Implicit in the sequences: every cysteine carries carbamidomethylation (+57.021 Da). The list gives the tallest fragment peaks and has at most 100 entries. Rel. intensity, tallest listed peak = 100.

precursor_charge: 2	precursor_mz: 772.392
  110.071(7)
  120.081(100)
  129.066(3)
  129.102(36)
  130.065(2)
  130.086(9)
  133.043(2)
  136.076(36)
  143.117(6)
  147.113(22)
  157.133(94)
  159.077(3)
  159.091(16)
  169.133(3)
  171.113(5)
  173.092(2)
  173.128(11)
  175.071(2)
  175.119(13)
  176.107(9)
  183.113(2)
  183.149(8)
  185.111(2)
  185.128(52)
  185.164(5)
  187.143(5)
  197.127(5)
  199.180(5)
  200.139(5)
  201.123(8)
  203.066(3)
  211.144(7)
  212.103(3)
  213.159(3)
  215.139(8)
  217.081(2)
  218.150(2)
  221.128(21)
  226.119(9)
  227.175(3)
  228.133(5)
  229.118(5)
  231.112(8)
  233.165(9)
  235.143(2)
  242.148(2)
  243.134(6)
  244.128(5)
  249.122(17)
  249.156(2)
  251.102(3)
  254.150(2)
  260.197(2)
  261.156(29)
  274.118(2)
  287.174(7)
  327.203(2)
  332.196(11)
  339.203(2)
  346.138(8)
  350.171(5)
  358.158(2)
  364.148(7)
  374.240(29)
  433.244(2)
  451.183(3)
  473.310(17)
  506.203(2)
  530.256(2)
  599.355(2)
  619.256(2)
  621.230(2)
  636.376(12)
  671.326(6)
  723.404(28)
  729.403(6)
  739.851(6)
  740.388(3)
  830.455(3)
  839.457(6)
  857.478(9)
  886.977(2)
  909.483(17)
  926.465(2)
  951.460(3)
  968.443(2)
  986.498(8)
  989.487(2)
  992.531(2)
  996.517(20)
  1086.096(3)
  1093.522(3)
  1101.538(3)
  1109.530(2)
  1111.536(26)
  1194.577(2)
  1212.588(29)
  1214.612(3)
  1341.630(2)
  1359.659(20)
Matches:
  AIFTDSWSYVLNK	99%
PTMs: none
Intensity explained: 74%
Bonds covered: 11 of 12
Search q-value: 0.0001
Observed mass: 1542.769 Da
Residues whose order the peaks leave open: A1-I2
Explained peaks:
imm. F 120.08
y1-H2O 129.10
y1-NH3 130.09
imm. Y 136.08
y1 147.11
a2 157.13
imm. W 159.09
internal-DS-CO 175.07
b2 185.13
internal-VL-CO 185.16
internal-LN-CO 200.14
internal-DS 203.07
internal-VL 213.16
internal-TD 217.08
internal-FT-CO 221.13
internal-LN 228.13
internal-FT-H2O 231.11
y2-NH3 244.13
internal-FT 249.12
internal-SY 251.10
y2 261.16
internal-SW 274.12
internal-VLN 327.20
b3 332.20
internal-FTD-H2O 346.14
internal-SYV 350.17
internal-FTD 364.15
y3 374.24
b4 433.24
internal-FTDS 451.18
y4 473.31
b5-H2O 530.26
y5 636.38
y11-H2O 2+ 671.33
y6 723.40
y7 909.48
y8 996.52
y9-H2O 1093.52
y9 1111.54
y10-H2O 1194.58
y10 1212.59
y11 1359.66

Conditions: The digest was prepared with trypsin.